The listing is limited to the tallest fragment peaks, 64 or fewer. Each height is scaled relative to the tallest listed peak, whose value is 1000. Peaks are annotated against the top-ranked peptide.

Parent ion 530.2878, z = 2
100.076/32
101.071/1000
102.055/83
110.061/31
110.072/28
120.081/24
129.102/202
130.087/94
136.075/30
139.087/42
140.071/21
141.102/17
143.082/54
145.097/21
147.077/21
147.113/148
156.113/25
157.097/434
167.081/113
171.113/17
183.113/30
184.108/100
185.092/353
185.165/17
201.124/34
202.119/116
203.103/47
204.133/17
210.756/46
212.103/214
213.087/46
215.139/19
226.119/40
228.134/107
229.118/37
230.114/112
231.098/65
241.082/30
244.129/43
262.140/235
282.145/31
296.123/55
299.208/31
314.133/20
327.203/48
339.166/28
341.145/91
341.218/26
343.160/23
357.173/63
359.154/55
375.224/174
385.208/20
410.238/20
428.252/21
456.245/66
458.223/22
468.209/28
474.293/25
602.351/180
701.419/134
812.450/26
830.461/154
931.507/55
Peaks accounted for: 147.113 (y(1) +K), 262.140 (y(2) +D), 375.224 (y(3) +I), 474.293 (y(4) +V), 602.351 (y(6) +AG), 701.419 (y(7) +V), 830.461 (y(8) +E), 931.507 (y(9) +T), 230.114 (b(2) +(cam)-AT), 359.154 (b(3) +E), 458.223 (b(4) +V), 129.102 (y(1)-H2O), 130.087 (y(1)-NH3), 244.129 (y(2)-H2O), 812.450 (y(8)-H2O), 212.103 (b(2)-H2O), 341.145 (b(3)-H2O), 101.071 (a(1)), 202.119 (a(2)), 157.097 (int GV), 171.113 (int VA), 201.124 (int EV-CO), 203.103 (int TE-CO), 213.087 (int TE-H2O), 228.134 (int VAG), 229.118 (int EV), 231.098 (int TE), 327.203 (int VAGV), 341.218 (int AGVI), 385.208 (int GVID), 102.055 (Imm-E)
Best candidate: (cam)-ATEVAGVIDK
Confidence: high
Chemical formula: C45H78N12O17; Calculated mass: 1058.5608 Da; Cleavages seen: 8 of 9; Organism: Cupriavidus necator; Observed mass: 1058.561 Da

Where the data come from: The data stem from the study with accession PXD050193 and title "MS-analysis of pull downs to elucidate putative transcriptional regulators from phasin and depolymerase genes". Source organism: Cupriavidus necator H16. The sample: strain: Re2058/pCB113 (derived from H16); material: promoter pull-down eluate from crude protein extract; medium: mineral salts medium with canola oil and urea; treatment: promoter DNA pull-down. The peptides come from proteins digested with trypsin. Instrument used: Q Exactive HF. Note that fragments of known charge are reported as if singly charged.